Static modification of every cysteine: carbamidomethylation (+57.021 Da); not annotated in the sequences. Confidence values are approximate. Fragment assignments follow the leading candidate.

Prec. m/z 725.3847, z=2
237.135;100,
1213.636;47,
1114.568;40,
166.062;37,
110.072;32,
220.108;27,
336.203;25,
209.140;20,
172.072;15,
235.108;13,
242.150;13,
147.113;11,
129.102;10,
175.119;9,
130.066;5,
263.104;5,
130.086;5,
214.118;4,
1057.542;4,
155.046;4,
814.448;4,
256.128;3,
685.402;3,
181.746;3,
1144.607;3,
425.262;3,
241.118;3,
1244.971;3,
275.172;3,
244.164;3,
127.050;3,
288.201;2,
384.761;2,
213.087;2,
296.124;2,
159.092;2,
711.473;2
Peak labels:
175.119 → y1
288.201 → y2
425.262 → y3
814.448 → y6
1057.542 → y8
1114.568 → y9
1213.636 → y10
237.135 → b2
336.203 → b3
209.140 → a2
172.072 → int(GN)
110.072 → imm. H
Sequence: VHVGNEEFLHLR, probability 99%
Modifications: none; Calculated mass: 1448.7524 Da; Precursor mass error: +1.7 ppm; Share of listed intensity explained: 64%; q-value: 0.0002; Neutral mass: 1448.755 Da; Order taken from the database: V1-H2, N5-E6, E7-L9

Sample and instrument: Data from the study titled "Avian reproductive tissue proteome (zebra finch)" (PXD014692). The sample originates from Taeniopygia guttata. Sample details: run type: fraction series; extract: RIPA buffer protein extract, SDS-PAGE in-gel tryptic digest. Protease: trypsin. Instrument: Q Exactive (fragmentation by HCD).